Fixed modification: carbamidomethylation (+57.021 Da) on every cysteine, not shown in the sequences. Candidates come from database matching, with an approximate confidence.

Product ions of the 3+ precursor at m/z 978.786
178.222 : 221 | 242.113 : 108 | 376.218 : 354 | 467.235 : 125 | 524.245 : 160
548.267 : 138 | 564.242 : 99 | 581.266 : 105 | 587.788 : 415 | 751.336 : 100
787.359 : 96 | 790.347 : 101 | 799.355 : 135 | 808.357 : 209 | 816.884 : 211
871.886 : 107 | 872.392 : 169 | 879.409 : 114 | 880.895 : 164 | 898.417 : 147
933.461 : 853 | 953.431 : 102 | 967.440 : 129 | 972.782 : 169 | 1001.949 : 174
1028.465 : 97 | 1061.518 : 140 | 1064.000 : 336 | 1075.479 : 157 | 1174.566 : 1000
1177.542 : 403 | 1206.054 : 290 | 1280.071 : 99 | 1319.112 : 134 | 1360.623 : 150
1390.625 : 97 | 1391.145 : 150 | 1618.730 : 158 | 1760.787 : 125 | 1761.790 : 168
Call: GPSGPQGP[+15.9949]GGPP[+15.9949]GP[+15.9949]KGNSGEP[+15.9949]GAP[+15.9949]GSKGDTGAK
Match confidence: less likely, 25%
Lower-ranked matches: GPSGPQGP[+15.9949]GGP[+15.9949]P[+15.9949]GPKGNSGEP[+15.9949]GAP[+15.9949]GSKGDTGAK (less likely, 10%)
Observed mass: 2933.336 Da
Identified fragments for the first candidate:
178.222 : 221 <?> | 242.113 : 108 <b3> | 376.218 : 354 <y4> | 467.235 : 125 <y10^2+> | 524.245 : 160 <b6>
548.267 : 138 <y6> | 564.242 : 99 <b7-17> | 581.266 : 105 <b7> | 587.788 : 415 <y13^2+> | 751.336 : 100 <b9>
787.359 : 96 <?> | 790.347 : 101 <b10-18> | 799.355 : 135 <?> | 808.357 : 209 <b10> | 816.884 : 211 <?>
871.886 : 107 <b20-18^2+> | 872.392 : 169 <b20-18^2+ M+1> | 879.409 : 114 <?> | 880.895 : 164 <b20^2+> | 898.417 : 147 <y30^3+>
933.461 : 853 <y10> | 953.431 : 102 <?> | 967.440 : 129 <?> | 972.782 : 169 <precursor-18^3+> | 1001.949 : 174 <?>
1028.465 : 97 <?> | 1061.518 : 140 <y12> | 1064.000 : 336 <y23^2+> | 1075.479 : 157 <b13> | 1174.566 : 1000 <y13>
1177.542 : 403 <y26^2+> | 1206.054 : 290 <y27^2+> | 1280.071 : 99 <b29^2+> | 1319.112 : 134 <?> | 1360.623 : 150 <y15>
1390.625 : 97 <y31^2+> | 1391.145 : 150 <?> | 1618.730 : 158 <y18> | 1760.787 : 125 <b20> | 1761.790 : 168 <b20 M+1>

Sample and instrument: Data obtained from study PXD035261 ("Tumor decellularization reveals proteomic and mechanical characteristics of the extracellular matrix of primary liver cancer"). Origin (species): Homo sapiens. Proteolysis: trypsin. These are HCD spectra acquired on Orbitrap Fusion Lumos.